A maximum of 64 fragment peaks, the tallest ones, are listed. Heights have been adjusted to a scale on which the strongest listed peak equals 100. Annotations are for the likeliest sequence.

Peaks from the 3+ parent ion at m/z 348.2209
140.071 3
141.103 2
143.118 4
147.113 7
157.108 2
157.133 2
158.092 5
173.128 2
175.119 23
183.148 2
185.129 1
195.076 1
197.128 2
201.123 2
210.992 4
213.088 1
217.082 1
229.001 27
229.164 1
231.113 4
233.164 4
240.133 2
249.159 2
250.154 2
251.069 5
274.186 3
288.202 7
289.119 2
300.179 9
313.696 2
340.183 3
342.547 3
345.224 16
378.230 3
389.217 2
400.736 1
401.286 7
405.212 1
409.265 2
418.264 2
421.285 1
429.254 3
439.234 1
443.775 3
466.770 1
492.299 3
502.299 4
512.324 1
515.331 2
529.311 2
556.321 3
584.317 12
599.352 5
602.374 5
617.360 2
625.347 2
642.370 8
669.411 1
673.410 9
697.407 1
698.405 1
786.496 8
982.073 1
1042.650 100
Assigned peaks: 175.12 is y1, 288.20 is y2, 401.29 is y3, 617.36 is y5, 443.78 is y7^2, 157.11 is b2^2, 642.37 is b5, 378.23 is b6^2, 158.09 is y1-NH3, 512.32 is y4-H2O, 599.35 is y5-H2O, 300.18 is y5-H2O^2, 409.27 is b3-NH3, 625.35 is b5-NH3, 342.55 is p-NH3^3, 1042.65 is p
Possible identities:
1) RRLSELLR (confident)
Calculated mass: 1041.6407 Da
Intensity explained: 51%
Bond coverage: 6 of 7
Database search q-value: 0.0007
Protein: Heat shock protein HSP 90-beta (HSP90AB1, P08238)
Observed mass: 1041.641 Da

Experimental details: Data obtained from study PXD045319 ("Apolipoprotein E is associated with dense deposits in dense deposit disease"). Sample species: Homo sapiens. Sample conditions: material: laser-microdissected glomeruli (FFPE kidney biopsy); clinical group: C3 glomerulonephritis. The sample was digested using trypsin.